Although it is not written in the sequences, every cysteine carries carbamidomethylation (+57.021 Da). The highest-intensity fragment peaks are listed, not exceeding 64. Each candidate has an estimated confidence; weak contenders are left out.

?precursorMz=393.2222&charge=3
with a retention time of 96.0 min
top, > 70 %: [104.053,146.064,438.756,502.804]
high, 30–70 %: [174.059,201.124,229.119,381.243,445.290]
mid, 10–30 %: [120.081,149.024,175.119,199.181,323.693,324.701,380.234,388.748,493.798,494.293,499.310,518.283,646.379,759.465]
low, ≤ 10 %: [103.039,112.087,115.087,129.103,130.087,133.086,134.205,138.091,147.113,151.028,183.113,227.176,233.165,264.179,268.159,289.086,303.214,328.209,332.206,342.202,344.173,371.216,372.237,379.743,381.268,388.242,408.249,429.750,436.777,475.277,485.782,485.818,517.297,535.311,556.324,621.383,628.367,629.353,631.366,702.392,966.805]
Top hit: (ac)-MDLLFGRRK
Conf.: 99%
Calculated monoisotopic mass: 1176.6437 Da | Error: +0.9 ppm | Bonds covered: 6 of 8 | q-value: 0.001 | Protein match: Charged multivesicular body protein 2a (Chmp2a, Q9DB34) | Organism: Mus musculus
Matched peaks:
ion	m/z
imm(M)	104.053
imm(R-NH3)	112.087
imm(F)	120.081
y1-H2O	129.103
y1-NH3	130.087
a1	146.064
y1	147.113
b1	174.059
internal LL-CO	199.181
internal DL-CO	201.124
internal LL	227.176
internal DL	229.119
b2	289.086
y2	303.214
y5-NH3++	323.693
y5++	332.206
internal DLL	342.202
y6-NH3++	380.234
y6++	388.748
y7-NH3++	436.777
y7++	445.290
y8-H2O++	493.798
y8-NH3++	494.293
y4-NH3	499.310
y8++	502.804
internal FGRR	517.297
y5-NH3	646.379
y6-NH3	759.465

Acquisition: The sample analysed here came from Mus musculus. Sample details: fraction: SAX fraction pH 11. Digestion: trypsin. The method of fragmentation was HCD.